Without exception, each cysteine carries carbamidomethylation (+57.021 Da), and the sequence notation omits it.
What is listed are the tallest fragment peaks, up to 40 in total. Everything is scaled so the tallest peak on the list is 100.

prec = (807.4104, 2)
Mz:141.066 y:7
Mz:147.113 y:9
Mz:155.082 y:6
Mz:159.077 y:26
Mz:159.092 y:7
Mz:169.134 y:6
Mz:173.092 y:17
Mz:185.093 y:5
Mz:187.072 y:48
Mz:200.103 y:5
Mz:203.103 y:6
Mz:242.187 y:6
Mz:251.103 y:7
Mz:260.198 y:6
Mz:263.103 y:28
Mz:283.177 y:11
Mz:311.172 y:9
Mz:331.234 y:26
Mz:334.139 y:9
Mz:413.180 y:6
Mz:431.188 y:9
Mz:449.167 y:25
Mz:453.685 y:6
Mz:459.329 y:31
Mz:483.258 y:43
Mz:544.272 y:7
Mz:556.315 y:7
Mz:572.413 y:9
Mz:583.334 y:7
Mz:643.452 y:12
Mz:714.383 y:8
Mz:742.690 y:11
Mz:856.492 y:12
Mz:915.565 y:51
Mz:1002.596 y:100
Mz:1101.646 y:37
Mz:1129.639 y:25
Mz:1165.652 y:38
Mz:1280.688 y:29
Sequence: GEFDYSGSQAIKALK
Assignment confidence: 99%
Modifications: none; Monoisotopic mass: 1612.8097 Da; Error: -2.1 ppm; Share of listed intensity explained: 67%; Cleavages seen: 11 of 14; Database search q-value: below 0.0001; From protein: Multifunctional protein CAD (Cad, B2RQC6); Position in protein: 410-424; Organism: Mus musculus; Neutral mass: 1612.806 Da; Order not fixed by the main ion series: G1-E2, G7-Q9
Peak assignments: y1 at 147.113, a2 at 159.077, b2 at 187.072, internal QA at 200.103, y2-H2O at 242.187, internal YS at 251.103, y2 at 260.198, internal FD at 263.103, y3 at 331.234, b3 at 334.139, b4 at 449.167, y4 at 459.329, y5 at 572.413, y11²⁺ at 583.334, y6 at 643.452, y13²⁺ at 714.383, y9 at 915.565, y10 at 1002.596, y11 at 1165.652, y12 at 1280.688

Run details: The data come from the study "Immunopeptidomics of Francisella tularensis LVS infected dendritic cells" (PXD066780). Enzyme field: none; sample not digested. Instrument used: Q Exactive.